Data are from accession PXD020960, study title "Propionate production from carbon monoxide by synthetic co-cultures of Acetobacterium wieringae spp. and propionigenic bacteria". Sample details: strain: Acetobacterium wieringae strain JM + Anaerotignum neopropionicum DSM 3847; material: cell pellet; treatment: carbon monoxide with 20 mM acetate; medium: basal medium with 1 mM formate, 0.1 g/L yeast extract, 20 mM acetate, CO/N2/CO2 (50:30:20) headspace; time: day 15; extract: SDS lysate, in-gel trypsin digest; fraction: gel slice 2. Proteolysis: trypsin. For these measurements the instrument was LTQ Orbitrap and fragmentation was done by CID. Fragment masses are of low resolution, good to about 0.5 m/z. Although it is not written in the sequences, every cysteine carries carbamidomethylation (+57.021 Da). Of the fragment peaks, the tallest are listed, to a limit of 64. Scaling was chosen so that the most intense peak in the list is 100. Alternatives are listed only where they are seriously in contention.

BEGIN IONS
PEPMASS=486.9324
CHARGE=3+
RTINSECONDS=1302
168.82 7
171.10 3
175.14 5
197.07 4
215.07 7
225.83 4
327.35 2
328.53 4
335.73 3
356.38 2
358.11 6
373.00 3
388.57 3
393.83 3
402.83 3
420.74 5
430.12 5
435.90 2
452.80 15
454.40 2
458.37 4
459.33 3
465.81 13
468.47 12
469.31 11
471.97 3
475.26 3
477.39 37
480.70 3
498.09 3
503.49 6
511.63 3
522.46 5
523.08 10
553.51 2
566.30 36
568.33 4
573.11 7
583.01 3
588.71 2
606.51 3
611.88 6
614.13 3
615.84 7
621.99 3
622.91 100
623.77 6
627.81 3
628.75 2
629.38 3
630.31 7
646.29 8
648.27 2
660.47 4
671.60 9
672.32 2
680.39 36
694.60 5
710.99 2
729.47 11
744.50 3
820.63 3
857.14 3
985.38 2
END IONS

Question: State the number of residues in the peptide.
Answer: 13 residues.

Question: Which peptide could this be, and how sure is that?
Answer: VDLSNENVEALKK - confident

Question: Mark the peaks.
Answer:
ion	m/z
y8²⁺	465.81
y9²⁺ +N	523.08
y10²⁺ +S	566.30
y11²⁺ +L	622.91
y12²⁺ +D	680.39
b2 +VD	215.07
y12-H2O²⁺	671.60
b2-H2O	197.07

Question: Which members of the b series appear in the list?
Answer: b2.